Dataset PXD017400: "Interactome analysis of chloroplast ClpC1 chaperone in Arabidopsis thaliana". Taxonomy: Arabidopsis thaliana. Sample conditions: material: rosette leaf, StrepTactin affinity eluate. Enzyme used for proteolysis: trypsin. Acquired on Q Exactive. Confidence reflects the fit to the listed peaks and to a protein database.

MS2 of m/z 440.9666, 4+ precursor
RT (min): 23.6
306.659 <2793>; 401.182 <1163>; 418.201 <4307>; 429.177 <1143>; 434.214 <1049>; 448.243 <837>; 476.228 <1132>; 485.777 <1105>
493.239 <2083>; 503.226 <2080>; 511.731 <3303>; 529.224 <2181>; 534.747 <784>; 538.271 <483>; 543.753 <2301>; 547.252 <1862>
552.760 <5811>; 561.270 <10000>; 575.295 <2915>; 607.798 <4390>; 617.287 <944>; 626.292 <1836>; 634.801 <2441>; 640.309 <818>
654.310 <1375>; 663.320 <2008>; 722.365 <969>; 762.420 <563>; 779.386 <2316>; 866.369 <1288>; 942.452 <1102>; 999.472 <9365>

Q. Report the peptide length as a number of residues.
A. 15 amino acid residues.

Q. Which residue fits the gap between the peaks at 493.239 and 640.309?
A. Delta = 147.070; match: phenylalanine (F) (residue mass 147.068).

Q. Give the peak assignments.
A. y3 at 418.20, y4 at 547.25, y7 at 866.37, y8++ at 511.73, y9++ at 561.27, y10++ at 634.80, y11++ at 663.32, b5 at 493.24, b6 at 640.31, b8++ at 448.24, b11++ at 607.80, y3-NH3 at 401.18, y8-NH3++ at 503.23, y9-NH3++ at 552.76, y10-NH3++ at 626.29, y11-H2O++ at 654.31, b7-NH3 at 722.37, int RFGD at 476.23

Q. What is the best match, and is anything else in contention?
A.
#1 SKGYGFVRFGDENER	firm

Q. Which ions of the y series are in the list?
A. y3, y4, y7, y8, y9, y10 and y11.